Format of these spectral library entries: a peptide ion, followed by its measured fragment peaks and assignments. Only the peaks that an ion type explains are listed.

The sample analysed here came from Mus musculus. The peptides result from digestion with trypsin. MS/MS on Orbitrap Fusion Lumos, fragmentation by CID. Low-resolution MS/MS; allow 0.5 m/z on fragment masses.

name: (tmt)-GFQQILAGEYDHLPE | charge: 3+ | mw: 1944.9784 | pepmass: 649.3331
# peak_mz	norm. int.	ion
851.80	100	b(13)^2
458.95	26	b(6)^2
494.48	23	b(7)^2
402.35	15	b(5)^2
959.25	11	y(8)
690.30	10	b(4)
795.14	9	b(12)^2
245.02	8	y(2)
803.30	7	b(5)
1030.24	5	y(9)
691.38	5	b(4)+i
773.18	4	y(6)
804.33	4	b(5)+i
522.81	4	b(8)^2
515.79	3	y(9)^2
1031.36	3	y(9)+i
572.00	3	y(10)^2
774.27	2	y(6)+i
610.13	2	y(5)
1143.41	2	y(10)
916.29	2	b(6)
1144.26	2	y(10)+i
END
How sure: secure

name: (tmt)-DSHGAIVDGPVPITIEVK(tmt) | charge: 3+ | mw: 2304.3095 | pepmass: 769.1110
# peak_mz	norm. int.	ion
639.33	100	b(11)^2
1028.39	81	y(7)
1029.37	58	y(7)+i
744.87	54	b(13)^2
625.67	45	y(16)^3
514.72	44	y(7)^2
541.49	36	b(9)^2
604.29	36	y(3)
512.87	34	b(8)^2
916.15	31	b(16)^2
965.77	30	b(17)^2
818.36	26	y(5)
589.93	24	b(10)^2
717.21	21	y(4)
475.33	20	y(2)
641.55	17	y(10)^2
1277.33	17	b(11)
819.44	16	y(5)+i
1024.32	16	b(8)
1278.26	16	b(11)+i
376.20	15	y(1)
405.96	14	b(6)^2
795.14	14	b(14)^2
851.85	13	b(15)^2
718.33	12	y(4)+i
349.30	12	b(5)^2
785.91	12	b(14)-18^2
1025.38	11	b(8)+i
605.36	10	y(3)+i
613.00	10	y(9)^2
748.67	9	y(12)^2
654.25	9	y(17)^3
810.41	8	b(6)
909.24	7	b(7)
1224.52	4	y(9)
1396.82	4	y(11)
377.19	4	y(1)+i
697.36	4	b(5)
345.10	3	b(1)
1225.46	3	y(9)+i
1281.62	3	y(10)
569.18	3	b(3)
END
How sure: secure

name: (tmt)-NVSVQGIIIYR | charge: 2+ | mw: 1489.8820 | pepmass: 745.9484
# peak_mz	norm. int.	ion
737.26	100	precursor-18^2
1048.40	80	y(9)
927.50	49	b(7)
1040.48	46	b(8)
1147.53	41	y(10)
814.39	36	b(6)
344.08	34	b(1)
862.46	34	y(7)
1153.47	31	b(9)
443.16	29	b(2)
734.27	29	y(6)
530.21	28	b(3)
961.44	20	y(8)
629.27	19	b(4)
757.37	18	b(5)
415.15	16	a(2)
1316.60	13	b(10)
611.27	13	b(4)-18
677.33	9	y(5)
321.01	8	y(2)-17
451.11	8	y(3)
601.26	8	a(4)
316.05	7	a(1)
512.30	7	b(3)-18
845.34	6	y(7)-17
338.12	6	y(2)
1041.56	4	b(8)+i
END
How sure: secure

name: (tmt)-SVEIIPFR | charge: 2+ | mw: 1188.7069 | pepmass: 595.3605
# peak_mz	norm. int.	ion
771.40	100	b(5)
658.48	67	b(4)
545.29	59	b(3)
586.40	58	precursor-18^2
402.15	40	y(3)-17
645.35	39	y(5)
419.19	22	y(3)
873.42	21	y(7)
774.32	20	y(6)
772.43	14	b(5)+i
317.16	13	b(1)
546.39	10	b(3)+i
646.37	9	y(5)+i
175.06	8	y(1)
416.22	8	b(2)
517.29	7	a(3)
403.20	4	y(3)-17+i
775.51	4	y(6)+i
305.13	3	y(2)-17
END
How sure: secure

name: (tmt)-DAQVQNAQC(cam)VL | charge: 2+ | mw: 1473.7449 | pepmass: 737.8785
# peak_mz	norm. int.	ion
729.02	100	precursor-18^2
643.49	18	b(4)
704.24	10	y(6)
956.32	9	b(7)
391.24	9	y(3)
832.31	8	y(7)
544.30	7	b(3)
1130.51	6	y(10)
625.33	6	b(4)-18
END
How sure: secure